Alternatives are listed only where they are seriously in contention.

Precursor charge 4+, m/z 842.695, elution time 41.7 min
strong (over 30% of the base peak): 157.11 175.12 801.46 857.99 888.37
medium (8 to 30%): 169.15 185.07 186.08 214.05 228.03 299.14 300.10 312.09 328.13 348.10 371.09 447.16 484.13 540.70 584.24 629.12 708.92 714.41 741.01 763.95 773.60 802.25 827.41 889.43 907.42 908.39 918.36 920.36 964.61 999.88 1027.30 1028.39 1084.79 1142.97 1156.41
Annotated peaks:
m/z 157.11: a2+
m/z 185.07: b2+
m/z 300.10: b3+
m/z 348.10: y3+
m/z 371.09: b4+
m/z 447.16: y4+
m/z 484.13: b5+
m/z 584.24: y5+
m/z 708.92: y12++
m/z 801.46: y14++
m/z 827.41: b16++ or y23+++
m/z 857.99: y15++
m/z 888.37: b8+
m/z 889.43: b8+ isotope
m/z 907.42: y16++
m/z 964.61: y17++
m/z 999.88: y27+++
m/z 1027.30: y9+
m/z 1028.39: y9+ isotope
m/z 1142.97: y21++
m/z 1156.41: y10+
Putative peptide: ALDALKEFPVDGALNVLGQFLESNLEHVSNK
Match confidence: secure
PTMs: none | Matched intensity: 63% | Backbone bonds with an ion: 16 of 30 | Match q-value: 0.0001 | Residues whose order the peaks leave open: A1-L2, K6-F8, P9-V10, D11-L14, G18-Q19, F20-L21, S23-E26, S29-K31

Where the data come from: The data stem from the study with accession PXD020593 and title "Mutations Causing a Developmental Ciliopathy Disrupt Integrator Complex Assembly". Organisms in this study: Drosophila melanogaster and Homo sapiens. Sample details: strain: S2. The proteins were cleaved with trypsin. Tandem mass spectra were obtained on Orbitrap Fusion. Fragment m/z values are accurate only to about 0.5.